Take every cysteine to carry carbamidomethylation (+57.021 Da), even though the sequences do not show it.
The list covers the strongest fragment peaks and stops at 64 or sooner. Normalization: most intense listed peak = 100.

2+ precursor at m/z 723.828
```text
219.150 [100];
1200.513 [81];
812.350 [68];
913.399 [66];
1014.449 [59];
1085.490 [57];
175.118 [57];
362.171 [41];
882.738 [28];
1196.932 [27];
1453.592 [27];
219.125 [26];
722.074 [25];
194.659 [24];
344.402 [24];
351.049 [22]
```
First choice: FVDATTGNTYSDR
Certainty: secure
Modified residues: none | Intensity explained: 72% | Backbone bonds with an ion: 6 of 12 | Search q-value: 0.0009 | Measured neutral mass: 1445.641 Da | Order not fixed by the main ion series: F1-V2, G7-D12
Annotation: 175.118 [y1] | 812.350 [y7] | 913.399 [y8] | 1014.449 [y9] | 1085.490 [y10] | 1200.513 [y11] | 362.171 [b3] | 219.150 [a2]

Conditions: Experimental condition: organism: Plasmodium falciparum. Proteins were cut into peptides with trypsin. MS2 fragmentation method: HCD.